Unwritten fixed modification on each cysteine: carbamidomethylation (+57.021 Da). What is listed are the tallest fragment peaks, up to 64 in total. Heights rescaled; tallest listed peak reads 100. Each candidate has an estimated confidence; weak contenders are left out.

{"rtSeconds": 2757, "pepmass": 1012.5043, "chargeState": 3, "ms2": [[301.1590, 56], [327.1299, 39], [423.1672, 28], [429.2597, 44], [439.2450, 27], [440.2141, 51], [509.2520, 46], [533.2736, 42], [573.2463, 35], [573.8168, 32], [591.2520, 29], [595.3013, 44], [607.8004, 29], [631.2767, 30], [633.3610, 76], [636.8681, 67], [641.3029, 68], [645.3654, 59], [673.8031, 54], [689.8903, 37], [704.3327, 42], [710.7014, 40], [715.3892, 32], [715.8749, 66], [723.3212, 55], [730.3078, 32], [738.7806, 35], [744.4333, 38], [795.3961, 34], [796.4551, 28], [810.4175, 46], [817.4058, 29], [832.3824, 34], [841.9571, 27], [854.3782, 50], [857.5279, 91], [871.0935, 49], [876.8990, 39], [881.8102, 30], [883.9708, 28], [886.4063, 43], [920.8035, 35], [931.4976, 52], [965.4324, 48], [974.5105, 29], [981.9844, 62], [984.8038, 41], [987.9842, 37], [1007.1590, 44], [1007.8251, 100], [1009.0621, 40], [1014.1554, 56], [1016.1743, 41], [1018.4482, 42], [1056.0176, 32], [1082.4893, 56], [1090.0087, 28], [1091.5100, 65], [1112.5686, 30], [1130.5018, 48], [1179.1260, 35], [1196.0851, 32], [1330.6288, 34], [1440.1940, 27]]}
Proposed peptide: ENTLNQLLTEMDGFGTNSNVIVLAATNR - uncertain
Neutral mass: 3034.491 Da
Peak assignments: [(645.3654, "y6"), (744.4333, "y7"), (429.2597, "y8^2"), (715.3892, "y14^2"), (327.1299, "b3-H2O"), (440.2141, "b4-H2O"), (795.3961, "b7-H2O")]

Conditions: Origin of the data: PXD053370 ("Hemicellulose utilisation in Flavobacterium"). This one is from Flavobacterium sp. F52. Cultures harvested at mid-late growth, lysed by boiling in LDS buffer, single SDS-PAGE gel band excised, reduced/alkylated, trypsin digested; nanoLC-ESI-MS/MS on Orbitrap Fusion, 60 min gradient, 25 cm column; MaxQuant LFQ. Sample details: material: whole cells; medium: minimal A medium with glucose. Proteolysis was carried out with trypsin. The experiment used Orbitrap Fusion as its mass spectrometer.